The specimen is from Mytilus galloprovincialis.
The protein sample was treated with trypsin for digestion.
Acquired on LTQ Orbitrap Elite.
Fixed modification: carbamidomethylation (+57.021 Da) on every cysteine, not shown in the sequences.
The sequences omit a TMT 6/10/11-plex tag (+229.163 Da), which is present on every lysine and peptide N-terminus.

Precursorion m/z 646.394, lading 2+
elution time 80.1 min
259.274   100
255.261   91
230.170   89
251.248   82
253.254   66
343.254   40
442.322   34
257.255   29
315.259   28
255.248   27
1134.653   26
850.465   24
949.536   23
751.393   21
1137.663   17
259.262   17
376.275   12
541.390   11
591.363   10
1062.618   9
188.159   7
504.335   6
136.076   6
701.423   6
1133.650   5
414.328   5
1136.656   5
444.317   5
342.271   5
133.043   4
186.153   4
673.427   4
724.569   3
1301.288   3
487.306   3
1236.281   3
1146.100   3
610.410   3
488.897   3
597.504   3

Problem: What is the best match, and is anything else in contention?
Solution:
#1 IVVCSQK [99%]

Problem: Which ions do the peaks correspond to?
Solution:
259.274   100 n/a
255.261   91 n/a
230.170   89 whole tag
251.248   82 n/a
253.254   66 n/a
343.254   40 b1+
442.322   34 b2+
257.255   29 n/a
315.259   28 a1+
255.248   27 n/a
1134.653   26 n/a
850.465   24 y5+
949.536   23 y6+
751.393   21 y4+
1137.663   17 n/a
259.262   17 n/a
376.275   12 y1+
541.390   11 b3+
591.363   10 y3+
1062.618   9 n/a
188.159   7 n/a
504.335   6 y2+
136.076   6 n/a
701.423   6 b4+
1133.650   5 n/a
414.328   5 a2+
1136.656   5 n/a
444.317   5 n/a
342.271   5 n/a
133.043   4 immonium C(cam)
186.153   4 n/a
673.427   4 a4+
724.569   3 n/a
1301.288   3 n/a
487.306   3 y2-NH3+
1236.281   3 n/a
1146.100   3 n/a
610.410   3 n/a
488.897   3 n/a
597.504   3 n/a